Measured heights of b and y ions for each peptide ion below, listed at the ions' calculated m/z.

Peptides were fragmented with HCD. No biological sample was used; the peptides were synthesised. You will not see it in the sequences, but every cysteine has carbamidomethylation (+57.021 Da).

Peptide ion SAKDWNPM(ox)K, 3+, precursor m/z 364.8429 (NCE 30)
	147.113[15] y1
	159.076[21] b2
	196.104[21] y3²⁺
	287.171[5] b3
	294.148[30] y2
	294.642[1] b5²⁺
	391.201[100] y3
	402.198[31] b4
	467.726[6] y7²⁺
	505.244[4] y4
	588.278[13] b5
	691.323[1] y5
	702.321[1] b6
	806.350[4] y6

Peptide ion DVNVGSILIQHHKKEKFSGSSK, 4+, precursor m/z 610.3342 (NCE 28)
	147.113[4] y1
	215.103[18] b2
	234.145[1] y2
	329.146[23] b3
	428.214[4] b4
	547.634[1] y14³⁺
	563.317[2] y10²⁺
	585.328[6] y15³⁺
	609.679[3] b16³⁺
	612.299[1] y6
	623.023[4] y16³⁺
	631.846[2] y11²⁺
	652.034[8] y17³⁺
	671.041[100] y18³⁺
	700.376[4] y12²⁺
	704.064[21] y19³⁺
	740.394[2] y7
	742.078[49] y20³⁺
	764.405[4] y13²⁺
	820.947[9] y14²⁺
	877.489[11] y15²⁺
	934.031[3] y16²⁺
	977.547[3] y17²⁺
	1006.058[22] y18²⁺

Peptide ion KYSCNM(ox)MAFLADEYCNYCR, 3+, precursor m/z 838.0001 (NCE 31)
	175.119[40] y1
	335.150[28] y2
	386.647[6] y5²⁺
	466.177[38] b7²⁺
	498.213[24] y3
	501.696[25] b8²⁺
	575.230[6] b9²⁺
	612.256[43] y4
	631.772[6] b10²⁺
	653.271[14] b5
	772.286[85] y5
	931.347[16] b7
	935.350[84] y6
	1002.384[82] b8
	1064.392[54] y7
	1149.453[57] b9
	1179.419[100] y8
	1250.457[97] y9
	1262.537[13] b10
	1363.541[39] y10

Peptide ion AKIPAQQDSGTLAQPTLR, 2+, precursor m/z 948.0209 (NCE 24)
	175.119[6] y1
	200.139[8] b2
	313.223[15] b3
	486.303[18] y4
	614.362[4] y5
	685.399[5] y6
	791.913[100] y15²⁺
	848.455[25] y16²⁺
	852.457[8] b8
	956.552[8] y9
	1043.584[8] y10
	1158.611[6] y11
	1286.670[6] y12
	1409.738[7] b14
	1414.729[5] y13
	1582.818[34] y15

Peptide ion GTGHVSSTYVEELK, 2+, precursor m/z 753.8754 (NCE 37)
	147.113[63] y1
	159.076[5] b2
	216.098[2] b3
	260.197[65] y2
	353.157[100] b4
	389.239[25] y3
	441.234[26] y7²⁺
	445.704[3] b9²⁺
	452.225[60] b5
	495.238[4] b10²⁺
	518.282[43] y4
	528.266[1] y9²⁺
	539.257[25] b6
	617.350[22] y5
	626.289[9] b7
	674.841[2] y12²⁺
	727.337[18] b8
	780.414[10] y6
	881.461[8] y7
	890.400[37] b9
	968.494[10] y8
	989.469[17] b10
	1055.526[47] y9
	1118.511[13] b11
	1154.594[22] y10
	1247.554[7] b12
	1348.674[2] y12

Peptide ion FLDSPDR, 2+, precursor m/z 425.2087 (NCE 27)
	175.119[9] y1
	261.160[17] b2
	351.674[2] y6²⁺
	376.187[5] b3
	387.199[9] y3
	474.231[24] y4
	589.258[100] y5
	702.342[18] y6

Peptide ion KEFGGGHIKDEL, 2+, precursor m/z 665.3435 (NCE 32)
	258.145[24] b2
	405.213[20] b3
	477.761[38] b9²⁺
	504.266[66] y4
	535.275[27] b10²⁺
	536.775[23] y10²⁺
	599.796[71] b11²⁺
	617.350[27] y5
	713.337[47] b7
	826.421[87] b8
	925.474[35] y9
	954.516[19] b9
	1069.542[18] b10
	1072.542[100] y10
	1201.585[50] y11

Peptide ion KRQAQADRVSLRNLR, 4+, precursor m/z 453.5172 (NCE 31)
	175.119[45] y1
	207.135[2] b3²⁺
	242.653[7] b4²⁺
	279.677[2] y4²⁺
	285.203[15] b2
	288.203[11] y2
	336.219[4] y5²⁺
	338.549[100] y8³⁺
	342.201[2] b6²⁺
	376.891[7] y9³⁺
	379.735[7] y6²⁺
	399.714[4] b7²⁺
	400.570[5] y10³⁺
	402.246[17] y3
	413.262[3] b3
	429.269[23] y7²⁺
	466.936[12] y12³⁺
	470.608[25] b12³⁺
	477.765[9] b8²⁺
	484.299[11] b4
	507.320[4] y8²⁺
	508.622[22] b13³⁺
	509.622[58] y13³⁺
	546.317[14] b14³⁺
	561.656[3] y14³⁺
	564.833[3] y9²⁺
	570.815[6] b10²⁺
	798.422[15] b7

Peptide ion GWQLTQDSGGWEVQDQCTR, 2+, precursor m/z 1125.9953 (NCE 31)
	175.119[19] y1
	244.108[55] b2
	276.167[16] y2
	372.167[96] b3
	436.197[31] y3
	485.251[18] b4
	564.256[73] y4
	586.298[24] b5
	679.283[60] y5
	807.341[100] y6
	829.384[6] b7
	833.350[6] y14²⁺
	906.410[74] y7
	916.416[3] b8
	1004.445[3] y17²⁺
	1030.459[6] b10
	1035.452[65] y8
	1216.538[5] b11
	1221.532[29] y9
	1278.553[34] y10
	1335.575[59] y11
	1345.581[5] b12
	1422.607[77] y12
	1537.634[72] y13
	1572.708[3] b14
	1665.692[43] y14
	1766.740[63] y15
	1879.824[17] y16